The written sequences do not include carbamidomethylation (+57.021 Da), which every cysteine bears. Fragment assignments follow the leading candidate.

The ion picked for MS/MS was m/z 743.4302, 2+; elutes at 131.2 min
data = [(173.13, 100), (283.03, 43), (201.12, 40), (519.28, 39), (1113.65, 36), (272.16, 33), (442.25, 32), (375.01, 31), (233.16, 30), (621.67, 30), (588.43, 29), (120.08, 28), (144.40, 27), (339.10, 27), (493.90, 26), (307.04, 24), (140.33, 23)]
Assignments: {"173.13": "a2", "201.12": "b2", "519.28": "y5", "1113.65": "y11", "272.16": "b3"}
Rank 1: TVATPLASLLGVTDK (high, 90%)
Calculated monoisotopic mass: 1484.8450 Da | Mass error: +0.6 ppm | Share of listed intensity explained: 41% | Cleavages seen: 4 of 14 | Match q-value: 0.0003 | Species: Sparus aurata | Observed mass: 1484.846 Da | Order not shown by the fragments: T1-V2, P5-L10, G11-K15

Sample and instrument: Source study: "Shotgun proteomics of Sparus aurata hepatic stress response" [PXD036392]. The sample analysed here came from Sparus aurata. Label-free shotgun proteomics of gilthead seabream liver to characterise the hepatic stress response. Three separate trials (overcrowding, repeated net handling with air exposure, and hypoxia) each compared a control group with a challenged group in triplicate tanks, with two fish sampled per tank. Sample details: material: liver; trial: hypoxia; time: 48 h. The sample was digested using trypsin. The instrument used was Q Exactive.